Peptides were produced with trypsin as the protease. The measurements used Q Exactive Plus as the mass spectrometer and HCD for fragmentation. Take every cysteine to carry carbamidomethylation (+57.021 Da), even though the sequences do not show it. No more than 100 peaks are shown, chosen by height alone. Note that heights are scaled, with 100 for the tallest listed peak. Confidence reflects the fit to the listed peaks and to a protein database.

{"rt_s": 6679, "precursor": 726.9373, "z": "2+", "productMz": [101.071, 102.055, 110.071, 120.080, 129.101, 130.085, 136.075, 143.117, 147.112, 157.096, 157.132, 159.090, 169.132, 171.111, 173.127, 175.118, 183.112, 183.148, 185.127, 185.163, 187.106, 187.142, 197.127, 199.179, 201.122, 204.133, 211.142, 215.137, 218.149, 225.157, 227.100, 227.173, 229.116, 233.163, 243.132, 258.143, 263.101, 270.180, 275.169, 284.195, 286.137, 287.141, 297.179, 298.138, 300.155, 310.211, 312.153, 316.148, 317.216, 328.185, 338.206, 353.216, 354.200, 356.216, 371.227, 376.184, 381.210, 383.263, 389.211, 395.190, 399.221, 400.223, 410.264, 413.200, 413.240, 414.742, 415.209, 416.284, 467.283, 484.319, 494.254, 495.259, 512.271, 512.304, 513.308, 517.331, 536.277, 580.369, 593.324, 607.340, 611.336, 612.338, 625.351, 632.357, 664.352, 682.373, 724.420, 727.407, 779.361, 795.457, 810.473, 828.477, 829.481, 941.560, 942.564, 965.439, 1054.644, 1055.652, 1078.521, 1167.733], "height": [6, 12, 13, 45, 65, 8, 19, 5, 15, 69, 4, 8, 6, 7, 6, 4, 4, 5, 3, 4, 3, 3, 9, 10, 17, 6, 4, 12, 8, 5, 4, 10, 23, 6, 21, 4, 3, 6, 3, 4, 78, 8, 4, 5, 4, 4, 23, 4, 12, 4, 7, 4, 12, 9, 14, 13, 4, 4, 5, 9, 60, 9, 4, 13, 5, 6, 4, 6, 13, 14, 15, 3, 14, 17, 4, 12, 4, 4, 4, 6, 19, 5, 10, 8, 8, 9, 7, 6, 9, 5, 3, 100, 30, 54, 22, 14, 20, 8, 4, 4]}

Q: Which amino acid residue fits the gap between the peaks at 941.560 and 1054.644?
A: The gap comes to 113.084. The residue that fits is leucine or isoleucine (L/I), residue mass 113.084.

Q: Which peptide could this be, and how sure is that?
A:
  GVELILPVDTVVAK: 99%

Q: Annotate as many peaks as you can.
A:
| m/z | ion |
|---|---|
| 828.477 | y8 |
| 286.137 | b3 |
| 157.096 | b2 |
| 129.101 | a2 |
| 399.221 | b4 |
| 941.560 | y9 |
| 829.481 | y8 iso1 |
| 229.116 | internal-VE |
| 312.153 | internal-PVD |
| 942.564 | y9 iso1 |
| 243.132 | internal-EL |
| 1054.644 | y10 |
| 611.336 | internal-PVDTVV |
| 512.304 | b5 |
| 201.122 | y2-NH3 |
| 147.112 | y1 |
| 512.271 | internal-PVDTV |
| 371.227 | a4 |
| 413.200 | internal-PVDT |
| 215.137 | internal-EL-CO |
| 317.216 | y3 |
| 102.055 | immonium E |
| 517.331 | y5 |
| 227.173 | internal-LI |
| 199.179 | internal-LI-CO |
| 356.216 | internal-ELI |
| 197.127 | internal-PV |
| 400.223 | b4 iso1 |
| 1055.652 | y10 iso1 |
| 130.085 | y1-NH3 |
| 218.149 | y2 |
| 632.357 | y6 |
| 287.141 | b3 iso1 |
| 171.111 | internal-VA |
| 338.206 | internal-ELI-H2O |
| 169.132 | internal-PV-CO |
| 270.180 | internal-VVA |
| 416.284 | y4 |
| 414.742 | y8++ |
| 143.117 | internal-VA-CO |
| 183.148 | internal-LP-CO |
| 612.338 | internal-PVDTVV iso1 |
| 298.138 | internal-VDT-H2O |
| 1167.733 | y11 |
| 258.143 | a3 |
| 381.210 | b4-H2O |
| 316.148 | internal-VDT |
| 211.142 | internal-LP |
| 513.308 | b5 iso1 |
| 310.211 | internal-LPV |
| 810.473 | y8-H2O |

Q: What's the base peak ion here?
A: The signal at m/z 828.477 corresponds to y8, namely the last 8 residues (PVDTVVAK), charge 1+.

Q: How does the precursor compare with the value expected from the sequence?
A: m/z calculated: 726.9372. Resulting error: +0.1 ppm.

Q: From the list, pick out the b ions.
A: b2, b3, b4 and b5.

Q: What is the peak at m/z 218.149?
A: The peak at m/z 218.149 comes from y2, that is, the last 2 residues (AK), charge 1+.